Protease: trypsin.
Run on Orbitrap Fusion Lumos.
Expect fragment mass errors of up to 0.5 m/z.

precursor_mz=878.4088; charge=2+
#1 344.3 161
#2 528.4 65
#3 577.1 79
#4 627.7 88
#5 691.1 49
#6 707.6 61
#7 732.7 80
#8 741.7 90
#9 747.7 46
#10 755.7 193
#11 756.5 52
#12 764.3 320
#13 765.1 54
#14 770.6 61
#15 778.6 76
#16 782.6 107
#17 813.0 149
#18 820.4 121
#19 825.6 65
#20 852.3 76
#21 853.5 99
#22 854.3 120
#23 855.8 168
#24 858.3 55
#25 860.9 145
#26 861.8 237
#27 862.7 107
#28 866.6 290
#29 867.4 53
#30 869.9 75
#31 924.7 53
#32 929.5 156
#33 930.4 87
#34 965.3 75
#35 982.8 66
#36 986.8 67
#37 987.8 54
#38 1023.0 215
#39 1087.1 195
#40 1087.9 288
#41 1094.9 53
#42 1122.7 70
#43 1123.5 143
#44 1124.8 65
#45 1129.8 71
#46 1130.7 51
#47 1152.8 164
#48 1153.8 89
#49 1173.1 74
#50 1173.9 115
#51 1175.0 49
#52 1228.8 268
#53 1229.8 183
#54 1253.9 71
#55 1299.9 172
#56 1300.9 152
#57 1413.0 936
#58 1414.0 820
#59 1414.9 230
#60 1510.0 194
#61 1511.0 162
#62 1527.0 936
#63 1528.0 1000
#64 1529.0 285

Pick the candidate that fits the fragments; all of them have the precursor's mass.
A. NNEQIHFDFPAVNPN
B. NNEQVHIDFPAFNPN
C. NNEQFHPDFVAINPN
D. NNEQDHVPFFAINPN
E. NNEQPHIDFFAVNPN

It is C, NNEQFHPDFVAINPN. The counts of b and y ions that match are 5 for A, 5 for B, 15 for C, 8 for D and 6 for E.

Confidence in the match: high
Identified fragments: 344.3 [y3]; 528.4 [y5]; 627.7 [y6]; 691.1 [y12-H2O^2+]; 764.3 [b13^2+]; 770.6 [b6]; 982.8 [b8]; 986.8 [y9]; 987.8 [y9 isotope]; 1129.8 [b9]; 1130.7 [b9 isotope]; 1228.8 [b10]; 1229.8 [b10 isotope]; 1253.9 [y11-NH3]; 1299.9 [b11]; 1300.9 [b11 isotope]; 1413.0 [b12]; 1414.0 [b12 isotope]; 1510.0 [y13-H2O or b13-NH3]; 1527.0 [b13]; 1528.0 [y13]; 1529.0 [y13 isotope]